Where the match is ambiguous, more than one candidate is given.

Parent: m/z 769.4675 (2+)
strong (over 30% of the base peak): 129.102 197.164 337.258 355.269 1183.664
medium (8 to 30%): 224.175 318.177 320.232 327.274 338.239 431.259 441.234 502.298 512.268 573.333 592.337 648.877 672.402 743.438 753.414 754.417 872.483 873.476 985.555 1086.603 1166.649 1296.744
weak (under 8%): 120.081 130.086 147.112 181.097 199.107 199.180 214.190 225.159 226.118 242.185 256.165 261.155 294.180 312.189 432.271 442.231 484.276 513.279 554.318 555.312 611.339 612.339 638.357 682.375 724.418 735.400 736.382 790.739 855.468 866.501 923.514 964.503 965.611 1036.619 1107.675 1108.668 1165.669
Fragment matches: y1 +K = 147.112, y2 +N = 261.155, y3 +G = 318.177, y4 +L = 431.259, y5 +A = 502.298, y6 +A = 573.333, y7 +V = 672.402, y8 +A = 743.438, y9 +E = 872.483, y10 +L = 985.555, y11 +T = 1086.603, y12 +P = 1183.664, y12++ = 592.337, y13 +L = 1296.744, y13++ = 648.877, b2 +KI = 242.185, b3 +L = 355.269, b11 = 1107.675, y1-H2O = 129.102, y1-NH3 = 130.086, y10-H2O++ = 484.276, b2-H2O = 224.175, b2-NH3 = 225.159, b3-H2O = 337.258, b3-NH3 = 338.239, a2 = 214.190, a3 = 327.274, internal PT-H2O = 181.097, internal PT = 199.107, internal AAL = 256.165, internal LPT-H2O = 294.180, internal LPT = 312.189, internal PTLE = 441.234, internal PTLEA = 512.268, internal PTLEAV = 611.339
Best hit: KILPTLEAVAALGNK (99%)
Modifications: none; Matched intensity: 75%; Backbone bonds with an ion: 13 of 14; Protein match: Interleukin enhancer-binding factor 2 (ILF2, Q12905); Position in protein: 127-141; Species: Homo sapiens; Precursor neutral mass: 1536.920 Da; Order not fixed by the main ion series: K1-I2

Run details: In terms of species, the sample is from Homo sapiens. Fragment ions were generated by HCD.